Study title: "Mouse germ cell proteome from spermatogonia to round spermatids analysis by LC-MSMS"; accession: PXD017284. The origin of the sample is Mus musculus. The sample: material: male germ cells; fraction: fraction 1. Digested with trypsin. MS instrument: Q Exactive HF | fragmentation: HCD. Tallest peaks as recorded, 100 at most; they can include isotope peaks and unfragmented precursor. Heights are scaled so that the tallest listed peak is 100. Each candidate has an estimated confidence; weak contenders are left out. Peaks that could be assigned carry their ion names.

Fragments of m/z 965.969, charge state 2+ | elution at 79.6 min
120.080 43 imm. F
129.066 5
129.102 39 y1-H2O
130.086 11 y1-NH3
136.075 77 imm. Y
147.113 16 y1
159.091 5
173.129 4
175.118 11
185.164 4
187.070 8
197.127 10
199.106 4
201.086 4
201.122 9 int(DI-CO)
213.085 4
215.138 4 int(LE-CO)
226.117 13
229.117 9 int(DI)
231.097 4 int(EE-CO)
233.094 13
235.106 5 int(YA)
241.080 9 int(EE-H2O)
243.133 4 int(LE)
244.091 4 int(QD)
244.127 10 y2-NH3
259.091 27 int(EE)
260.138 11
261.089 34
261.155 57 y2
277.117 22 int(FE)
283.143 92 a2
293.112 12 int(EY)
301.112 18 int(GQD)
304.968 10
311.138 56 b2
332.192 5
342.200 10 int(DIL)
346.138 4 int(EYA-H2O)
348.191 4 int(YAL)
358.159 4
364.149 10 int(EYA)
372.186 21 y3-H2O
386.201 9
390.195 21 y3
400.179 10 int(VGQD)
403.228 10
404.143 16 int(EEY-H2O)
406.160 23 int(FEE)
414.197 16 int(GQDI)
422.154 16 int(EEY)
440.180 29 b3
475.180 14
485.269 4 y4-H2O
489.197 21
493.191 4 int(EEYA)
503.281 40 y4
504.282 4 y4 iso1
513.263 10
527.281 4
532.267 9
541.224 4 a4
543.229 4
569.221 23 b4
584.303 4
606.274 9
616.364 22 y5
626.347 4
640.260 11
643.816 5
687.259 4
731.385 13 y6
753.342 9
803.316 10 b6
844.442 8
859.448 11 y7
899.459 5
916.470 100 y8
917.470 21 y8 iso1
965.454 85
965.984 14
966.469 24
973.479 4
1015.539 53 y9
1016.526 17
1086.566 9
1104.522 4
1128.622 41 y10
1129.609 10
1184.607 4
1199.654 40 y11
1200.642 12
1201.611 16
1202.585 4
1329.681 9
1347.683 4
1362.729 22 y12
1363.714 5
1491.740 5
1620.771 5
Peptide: YFEEYALVGQDILENK (firm, 99%)
PTMs: none
Intensity explained: 68%
Taxon: Mus musculus
Precursor neutral mass: 1929.923 Da